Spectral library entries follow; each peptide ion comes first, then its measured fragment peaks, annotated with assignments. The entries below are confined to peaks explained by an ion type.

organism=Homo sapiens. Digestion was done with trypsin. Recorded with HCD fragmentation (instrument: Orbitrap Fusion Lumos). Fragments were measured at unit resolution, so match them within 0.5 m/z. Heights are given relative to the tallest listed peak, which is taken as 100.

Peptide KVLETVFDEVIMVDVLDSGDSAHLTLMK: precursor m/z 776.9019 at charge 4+
278.06 24 y2
391.21 14 y3
470.27 11 b4
492.18 20 y4
531.38 22 b9++
571.37 11 b5
580.53 40 y11++ or b10++
605.40 14 y5
637.51 16 b11++
652.35 10 b6-H2O
670.39 32 b6
742.32 26 y6
801.75 79 y15++
817.46 17 b7
851.09 62 y16++
900.45 15 y8
932.55 22 b8
933.49 17 b8 M+1
972.87 14 y18++
1015.46 16 y9
1061.49 88 b9
1062.48 47 b9 M+1
1072.46 28 y10
1073.60 23 y10 M+1
1087.48 11 y20++
1159.55 33 y11
1160.59 100 b10
1161.55 71 b10 M+1
1273.73 29 b11
1274.62 79 y12
1275.62 44 y12 M+1
1387.66 38 y13
1388.70 16 y13 M+1
Est. probability: 0.99

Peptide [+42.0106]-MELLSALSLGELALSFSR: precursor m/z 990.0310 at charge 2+
174.01 13 b1
175.04 7 y1
262.18 4 y2
303.13 57 b2
388.18 14 a3
398.13 4 b3-H2O
409.20 10 y3
416.13 100 b3
417.14 14 b3 M+1
496.23 38 y4
497.36 5 y4 M+1
511.18 6 b4-H2O
529.25 57 b4
530.24 12 b4 M+1
598.28 43 b5-H2O
599.22 10 b5-H2O M+1
609.31 17 y5
610.22 3 y5 M+1
616.24 18 b5
617.33 4 b5 M+1
669.29 60 b6-H2O
670.27 13 b6-H2O M+1
680.33 14 y6
681.29 7 y6 M+1
687.27 10 b6
688.25 3 b6 M+1
793.40 19 y7
794.37 8 y7 M+1
800.37 16 b7
801.37 6 b7 M+1
869.36 8 b8-H2O
922.43 20 y8
923.37 9 y8 M+1
961.39 3 y9-H2O
979.46 86 y9
980.46 39 y9 M+1
982.46 5 b9-H2O
1057.56 3 b10
1092.55 31 y10
1093.60 14 y10 M+1
1161.57 3 y11-H2O
1162.54 6 y11-NH3
1179.59 80 y11
1180.64 35 y11 M+1
1274.63 4 y12-H2O
1292.65 44 y12
1293.66 26 y12 M+1
1363.71 28 y13
1364.75 15 y13 M+1
1432.74 5 y14-H2O
1433.66 10 y14-NH3
1450.75 50 y14
1451.71 32 y14 M+1
1563.84 9 y15
1564.87 6 y15 M+1
Est. probability: 0.99

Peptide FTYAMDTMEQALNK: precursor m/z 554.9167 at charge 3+
147.11 28 y1
221.15 46 a2
231.11 15 b2-H2O
244.12 17 y2-NH3
249.17 28 b2
261.16 68 y2
374.27 40 y3
394.16 31 b3-H2O
395.12 10 b3-H2O M+1
412.21 18 b3
417.16 13 y7++
428.25 11 y4-NH3
445.27 59 y4
446.26 14 y4 M+1
483.24 32 b4
484.19 13 b4 M+1
573.33 51 y5
574.29 22 y5 M+1
614.30 11 b5
684.36 27 y6-H2O
702.36 100 y6
703.35 40 y6 M+1
729.30 12 b6
812.34 19 b7-H2O
813.33 12 b7-H2O M+1
830.36 20 b7
831.32 12 b7 M+1
833.45 32 y7
834.44 13 y7 M+1
934.48 11 y8
1049.53 10 y9
Est. probability: 0.90